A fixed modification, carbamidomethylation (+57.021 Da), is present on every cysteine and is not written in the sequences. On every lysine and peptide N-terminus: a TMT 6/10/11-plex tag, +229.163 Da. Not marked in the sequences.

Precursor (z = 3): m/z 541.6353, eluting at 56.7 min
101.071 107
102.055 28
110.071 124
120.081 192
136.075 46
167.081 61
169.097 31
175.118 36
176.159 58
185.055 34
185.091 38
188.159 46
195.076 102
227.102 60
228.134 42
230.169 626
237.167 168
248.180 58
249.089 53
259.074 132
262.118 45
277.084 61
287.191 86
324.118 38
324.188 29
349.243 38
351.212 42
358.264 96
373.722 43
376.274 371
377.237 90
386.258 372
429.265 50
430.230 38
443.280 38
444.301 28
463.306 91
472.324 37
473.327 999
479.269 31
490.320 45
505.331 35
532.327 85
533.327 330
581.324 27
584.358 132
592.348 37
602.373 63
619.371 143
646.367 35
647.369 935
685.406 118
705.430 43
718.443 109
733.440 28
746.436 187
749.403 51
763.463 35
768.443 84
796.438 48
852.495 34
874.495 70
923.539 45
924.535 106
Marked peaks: 376.274: y1; 473.327: y2; 237.167: y2 2+; 602.373: y3; 749.403: y4; 287.191: b1; 386.258: b2; 533.327: b3; 647.369: b4; 746.436: b5; 874.495: b6; 584.358: y3-H2O; 685.406: y4-CH4SO; 430.230: y5-H2O 2+; 358.264: a2; 505.331: a3; 619.371: a4; 718.443: a5; 227.102: int EP; 228.134: int VQ; 249.089: int M[Oxidation]E-CO; 259.074: int M[Oxidation]E-H2O; 262.118: int FN; 277.084: int M[Oxidation]E; 101.071: immonium Q; 102.055: immonium E; 120.081: immonium F; 230.169: cleaved tag
Ranking:
  GVFNVQM[Oxidation]EPK [confident]
PTMs: oxidation on M7
Molecular formula: C67[13C]8H121N15[15N]2O20S
Calculated mass: 1621.8904 Da
Intensity explained: 75%
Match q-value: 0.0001
Observed mass: 1621.884 Da
Order not fixed by the main ion series: none

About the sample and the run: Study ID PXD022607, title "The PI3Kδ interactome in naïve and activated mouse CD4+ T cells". Organism of origin: Mus musculus. Experimental condition: material: CD4+ T cell blasts; extract: streptavidin affinity purification; mixed: p110δ-AviTag vs control pull-down, unstimulated vs TCR-stimulated. The digesting enzyme was trypsin. Fragmentation by HCD; spectra measured on Q Exactive Plus.